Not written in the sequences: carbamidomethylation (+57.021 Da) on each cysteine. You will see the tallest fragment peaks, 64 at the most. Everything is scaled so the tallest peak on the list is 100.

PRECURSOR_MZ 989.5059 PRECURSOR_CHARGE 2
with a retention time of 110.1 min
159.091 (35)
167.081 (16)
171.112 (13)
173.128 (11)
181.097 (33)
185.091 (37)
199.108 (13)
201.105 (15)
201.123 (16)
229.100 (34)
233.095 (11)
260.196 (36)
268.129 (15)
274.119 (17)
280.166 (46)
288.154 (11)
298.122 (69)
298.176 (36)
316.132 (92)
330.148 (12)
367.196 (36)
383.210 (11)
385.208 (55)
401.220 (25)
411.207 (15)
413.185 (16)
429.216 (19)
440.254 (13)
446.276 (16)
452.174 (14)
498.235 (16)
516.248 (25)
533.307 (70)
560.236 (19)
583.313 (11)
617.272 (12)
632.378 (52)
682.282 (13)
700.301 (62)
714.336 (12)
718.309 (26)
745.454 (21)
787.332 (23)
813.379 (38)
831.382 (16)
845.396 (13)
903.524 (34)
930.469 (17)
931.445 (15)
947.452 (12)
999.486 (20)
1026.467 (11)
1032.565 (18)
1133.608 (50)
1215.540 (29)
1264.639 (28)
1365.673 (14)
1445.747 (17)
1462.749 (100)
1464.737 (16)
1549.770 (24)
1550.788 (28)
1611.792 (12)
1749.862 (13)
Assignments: 159.091 = imm. W; 167.081 = internal PS-H2O; 171.112 = internal PT-CO; 173.128 = internal SL-CO; 181.097 = internal PT-H2O; 185.091 = internal PS; 199.108 = internal PT; 201.105 = a2; 201.123 = internal SL; 229.100 = b2; 233.095 = internal TM; 260.196 = y2; 274.119 = internal SW; 280.166 = internal PSL-H2O; 288.154 = internal SLS; 298.122 = b3-H2O; 298.176 = internal PSL; 316.132 = b3; 330.148 = internal PTM; 385.208 = internal PSLS; 401.220 = a4; 411.207 = b4-H2O; 429.216 = b4; 446.276 = y3; 498.235 = b5-H2O; 516.248 = b5; 533.307 = y4; 560.236 = internal PTMTE; 632.378 = y5; 714.336 = b7; 745.454 = y6; 845.396 = b8; 903.524 = y8; 1032.565 = y9; 1133.608 = y10; 1215.540 = b12-H2O; 1264.639 = y11; 1445.747 = y13-NH3; 1462.749 = y13; 1549.770 = y14
Possible identities:
1. MPSLSPTMTEGTIVSWLK, confident
PTMs: none | Chemical formula: C88H144N20O27S2 | Calculated mass: 1976.9951 Da | Explained intensity: 72% | Bonds covered: 13 of 17 | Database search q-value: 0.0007 | Stretches of unproven order: M1-P2, P6-T7, G11-T12, L17-K18

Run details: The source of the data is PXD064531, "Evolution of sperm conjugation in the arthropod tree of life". The sample: organism: Lepyronia quadrangularis; material: spermatostyles (pooled from several males); extract: SDS-PAGE gel slice, in-gel tryptic digest; fraction: gel slice 3. Protein cleavage by trypsin. Acquired on Orbitrap Fusion Lumos.